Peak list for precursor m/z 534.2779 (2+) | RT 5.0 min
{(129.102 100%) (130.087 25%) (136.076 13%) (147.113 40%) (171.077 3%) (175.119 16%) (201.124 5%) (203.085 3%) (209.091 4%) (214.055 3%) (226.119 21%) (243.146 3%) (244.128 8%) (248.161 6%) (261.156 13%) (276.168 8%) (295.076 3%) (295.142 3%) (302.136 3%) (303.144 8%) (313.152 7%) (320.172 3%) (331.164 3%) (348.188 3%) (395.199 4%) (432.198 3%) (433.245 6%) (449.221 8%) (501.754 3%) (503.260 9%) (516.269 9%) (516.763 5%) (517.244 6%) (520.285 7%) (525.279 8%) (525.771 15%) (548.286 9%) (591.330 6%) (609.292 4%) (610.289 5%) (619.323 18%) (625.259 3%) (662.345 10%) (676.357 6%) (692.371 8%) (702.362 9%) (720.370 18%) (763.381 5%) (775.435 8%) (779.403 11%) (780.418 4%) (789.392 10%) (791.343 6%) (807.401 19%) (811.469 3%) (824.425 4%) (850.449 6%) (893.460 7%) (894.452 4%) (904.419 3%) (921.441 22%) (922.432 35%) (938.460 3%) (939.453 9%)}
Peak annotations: y1-H2O (129.10), y1-NH3 (130.09), Imm-Y (136.08), y1 (147.11), y2-H2O (243.15), y2-NH3 (244.13), y2 (261.16), b2-NH3 (303.14), b2 (320.17), y3-NH3 (331.16), y3 (348.19), b7-H2O²⁺ (395.20), b3 (449.22), a4 (520.29), parent-H2O²⁺ (525.28), parent-NH3²⁺ (525.77), b4 (548.29), a5 (591.33), b5 (619.32), a6 (692.37), b6-H2O (702.36), b6 (720.37), a7 (779.40), b7-H2O (789.39), b7 (807.40), b8-NH3 (904.42), b8 (921.44)
Candidate sequences: {"YREVATSNK": "99%"}
Mods: none
Theoretical neutral mass: 1066.5407 Da
Error: +0.5 ppm
Backbone bonds with an ion: 7 of 8
Measured neutral mass: 1066.541 Da

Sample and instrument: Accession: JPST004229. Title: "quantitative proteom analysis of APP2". The sample comes from Arabidopsis thaliana. The study examines how Rubisco large subunit (RbcL) in Arabidopsis is processed at its N-terminus by chloroplast aminopeptidases (MetAP1C, AMPP2) and the acetyltransferase GNAT7. It asks how disrupting this pathway affects Rubisco assembly, stimulation and stability. This dataset is a quantitative proteome analysis related to AMPP2. Cleavage enzyme: trypsin. The spectra come from Orbitrap Exploris 480, and fragmentation was by HCD.